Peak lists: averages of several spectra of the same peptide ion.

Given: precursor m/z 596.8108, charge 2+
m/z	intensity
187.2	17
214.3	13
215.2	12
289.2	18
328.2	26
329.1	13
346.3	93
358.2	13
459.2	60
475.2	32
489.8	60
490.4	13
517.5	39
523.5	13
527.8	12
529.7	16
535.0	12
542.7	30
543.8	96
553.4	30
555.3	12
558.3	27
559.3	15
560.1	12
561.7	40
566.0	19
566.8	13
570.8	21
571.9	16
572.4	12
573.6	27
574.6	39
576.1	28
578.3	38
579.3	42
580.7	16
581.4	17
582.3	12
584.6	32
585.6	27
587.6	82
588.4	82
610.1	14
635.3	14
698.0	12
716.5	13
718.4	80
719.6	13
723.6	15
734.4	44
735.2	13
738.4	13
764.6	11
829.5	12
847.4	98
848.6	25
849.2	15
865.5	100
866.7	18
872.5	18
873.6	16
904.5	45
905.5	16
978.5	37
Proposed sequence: DVLFC(+57.02)VIGNR, probability 0.99
Modifications: carbamidomethylation on C5
Calculated mass: 1191.6070 Da
Organism: Schizosaccharomyces pombe
Peak assignments:
865.5 → y7
847.4 → b7
346.3 → y3
587.6 → precursor-H2O^2
718.4 → y6
489.8 → y8^2
459.2 → y4
904.5 → b8
734.4 → b6
978.5 → y8
475.2 → b4
558.3 → y5
328.2 → b3
848.6 → b7 13C
289.2 → y2
187.2 → a2
905.5 → b8 13C
635.3 → b5
719.6 → y6 13C
829.5 → b7-H2O

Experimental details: The specimen is from Schizosaccharomyces pombe. Fragmented by CID. Fragment m/z values are accurate only to about 0.5.